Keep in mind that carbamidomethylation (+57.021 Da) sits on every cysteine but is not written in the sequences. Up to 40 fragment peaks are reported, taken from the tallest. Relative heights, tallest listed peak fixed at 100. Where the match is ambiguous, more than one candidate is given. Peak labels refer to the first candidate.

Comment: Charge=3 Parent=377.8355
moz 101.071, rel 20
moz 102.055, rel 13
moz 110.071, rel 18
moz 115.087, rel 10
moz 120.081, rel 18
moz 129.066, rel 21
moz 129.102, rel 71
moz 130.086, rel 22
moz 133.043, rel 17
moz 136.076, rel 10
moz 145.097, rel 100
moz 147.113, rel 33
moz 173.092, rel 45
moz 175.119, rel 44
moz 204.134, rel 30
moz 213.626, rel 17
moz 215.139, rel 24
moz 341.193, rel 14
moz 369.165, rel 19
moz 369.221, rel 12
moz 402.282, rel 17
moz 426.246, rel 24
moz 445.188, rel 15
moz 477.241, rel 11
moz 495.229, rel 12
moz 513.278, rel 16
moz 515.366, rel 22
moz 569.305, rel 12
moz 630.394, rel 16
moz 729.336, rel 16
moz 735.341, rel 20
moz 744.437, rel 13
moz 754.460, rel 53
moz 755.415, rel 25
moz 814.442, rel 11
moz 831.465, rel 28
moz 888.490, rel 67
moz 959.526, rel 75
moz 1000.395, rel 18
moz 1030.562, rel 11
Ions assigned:
y1-H2O: 129.102
y1: 147.113
y2: 204.134
a2: 215.139
y1-NH3: 130.086
y8-H2O: 1000.395
imm. H: 110.071
imm. C(cam): 133.043
y6: 729.336
y7²⁺: 445.188
y3: 341.193
imm. E: 102.055
y5: 569.305
Top hit: IECCDIHGK
Reliability: 0.99
Next best: none
Theoretical neutral mass: 1130.4849 Da
Share of listed intensity explained: 29%
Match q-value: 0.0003
Order not fixed by the main ion series: I1-E2, D5-I6

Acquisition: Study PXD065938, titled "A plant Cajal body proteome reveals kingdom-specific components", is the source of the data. The sample under study is from Nicotiana benthamiana. The sample: material: leaf nuclear fractions and isolated Cajal bodies; extract: fluorescence-activated sorted nuclei and particles, crosslink reversed; method: label-free, Orbitrap Exploris 480, top20 HCD; pooled peak list. The peptides result from digestion with trypsin. Where isotope peaks gave a fragment's charge, it was converted to its singly charged m/z.